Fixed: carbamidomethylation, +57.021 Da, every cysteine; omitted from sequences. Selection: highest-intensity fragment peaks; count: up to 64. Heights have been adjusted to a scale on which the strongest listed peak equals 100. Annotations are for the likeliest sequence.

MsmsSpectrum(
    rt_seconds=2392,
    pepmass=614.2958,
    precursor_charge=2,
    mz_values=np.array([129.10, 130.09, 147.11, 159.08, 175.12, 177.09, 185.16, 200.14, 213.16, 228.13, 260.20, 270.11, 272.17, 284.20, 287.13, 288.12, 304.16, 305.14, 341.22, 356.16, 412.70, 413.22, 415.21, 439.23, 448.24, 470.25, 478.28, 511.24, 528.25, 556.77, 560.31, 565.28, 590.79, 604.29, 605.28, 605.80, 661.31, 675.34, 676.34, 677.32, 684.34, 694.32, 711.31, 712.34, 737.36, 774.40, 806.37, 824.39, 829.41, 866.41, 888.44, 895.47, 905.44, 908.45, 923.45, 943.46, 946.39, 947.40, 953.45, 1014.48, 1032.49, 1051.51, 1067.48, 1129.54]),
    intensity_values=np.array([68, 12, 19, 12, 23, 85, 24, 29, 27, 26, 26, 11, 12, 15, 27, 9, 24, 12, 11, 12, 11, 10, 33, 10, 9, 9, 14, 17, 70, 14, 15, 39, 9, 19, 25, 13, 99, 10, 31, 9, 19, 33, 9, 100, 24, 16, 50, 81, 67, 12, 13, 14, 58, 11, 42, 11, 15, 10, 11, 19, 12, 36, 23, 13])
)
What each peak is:
m/z 159.08: y2-H2O
m/z 177.09: y2
m/z 200.14: a2
m/z 228.13: b2
m/z 287.13: y3-H2O
m/z 288.12: y3-NH3
m/z 305.14: y3
m/z 341.22: b3
m/z 412.70: b8++
m/z 478.28: b4
m/z 737.36: b7
m/z 806.37: b8-H2O
m/z 824.39: b8
m/z 905.44: b9-H2O
m/z 923.45: b9
m/z 1051.51: b10
Sequence: NIIHGSDSVQSA
Posterior probability: 99%
Not ruled out: none
Modified residues: none
Explained intensity: 32%
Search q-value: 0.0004
Source protein: Nucleoside diphosphate kinase (LOC100765627, G3HBD3)
Location: 115-126
Species: Cricetulus griseus
Measured neutral mass: 1226.577 Da
Specificity: one end was not made by the enzyme
Residues whose order the peaks leave open: N1-I2, G5-D7, S11-A12

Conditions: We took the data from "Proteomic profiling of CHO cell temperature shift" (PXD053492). The sample comes from Cricetulus griseus. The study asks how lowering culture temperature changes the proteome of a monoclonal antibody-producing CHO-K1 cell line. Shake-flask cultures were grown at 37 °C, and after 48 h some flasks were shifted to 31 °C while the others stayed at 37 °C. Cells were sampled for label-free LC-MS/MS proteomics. Sample details: strain: CHO-K1 (monoclonal antibody producing); material: cells; medium: SFM-II; treatment: temperature shift to 31 °C. Protease used: trypsin. The instrument was Orbitrap Eclipse, and the fragmentation method was HCD.